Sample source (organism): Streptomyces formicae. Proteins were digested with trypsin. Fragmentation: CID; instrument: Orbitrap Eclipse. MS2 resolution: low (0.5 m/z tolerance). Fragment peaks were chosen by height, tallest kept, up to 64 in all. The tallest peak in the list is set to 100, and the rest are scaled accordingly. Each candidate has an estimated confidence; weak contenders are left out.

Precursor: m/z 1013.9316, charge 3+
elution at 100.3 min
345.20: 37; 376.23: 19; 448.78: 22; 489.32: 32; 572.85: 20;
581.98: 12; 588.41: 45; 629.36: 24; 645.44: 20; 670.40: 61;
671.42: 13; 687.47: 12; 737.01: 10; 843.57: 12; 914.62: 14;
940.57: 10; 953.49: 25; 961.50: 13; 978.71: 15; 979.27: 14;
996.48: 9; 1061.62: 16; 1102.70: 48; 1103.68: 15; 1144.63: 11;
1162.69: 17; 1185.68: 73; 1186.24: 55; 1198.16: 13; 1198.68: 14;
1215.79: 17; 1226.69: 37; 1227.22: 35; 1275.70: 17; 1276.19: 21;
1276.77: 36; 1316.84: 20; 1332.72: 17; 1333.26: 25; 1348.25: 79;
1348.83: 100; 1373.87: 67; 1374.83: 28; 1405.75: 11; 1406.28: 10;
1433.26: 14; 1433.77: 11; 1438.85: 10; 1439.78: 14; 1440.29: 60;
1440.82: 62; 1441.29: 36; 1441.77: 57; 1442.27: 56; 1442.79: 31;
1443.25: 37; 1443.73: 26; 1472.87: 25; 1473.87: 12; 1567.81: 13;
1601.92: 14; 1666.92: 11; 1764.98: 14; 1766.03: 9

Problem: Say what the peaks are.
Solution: 345.20 -> y3 +GLR, 670.40 -> y6 +PLD, 1102.70 -> y7 +K(tmtpro), 1215.79 -> y8 +I, 1316.84 -> y9 +T, 1373.87 -> y10 +G, 687.47 -> y10 2+, 1472.87 -> y11 +V, 737.01 -> y11 2+, 1601.92 -> y12 +E, 1764.98 -> y13 +Y, 1198.16 -> y19 2+, 1226.69 -> y20 2+ +G, 1276.19 -> y21 2+ +V, 1333.26 -> y22 2+ +I, 376.23 -> b1 +(tmtpro)-A, 489.32 -> b2 +I, 588.41 -> b3 +V, 645.44 -> b4 +G, 843.57 -> b6 +PT, 914.62 -> b7 +A, 1061.62 -> b8 +F, 1162.69 -> b9 +T, 581.98 -> b9 2+, 1275.70 -> b10 +L, 1438.85 -> b11 +Y, 1567.81 -> b12 +E, 1666.92 -> b13 +V, 1185.68 -> b17 2+, 1348.25 -> b20 2+ +PLD, 1433.26 -> b22 2+ +GL, 1144.63 -> b9-H2O, 671.42 -> y6 13C, 1103.68 -> y7 13C, 1374.83 -> y10 13C, 1473.87 -> y11 13C, 1766.03 -> y13 13C

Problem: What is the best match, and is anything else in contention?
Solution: (tmtpro)-AIVGPTAFTLYEVGTIK(tmtpro)PLDGLR (confidence 0.99)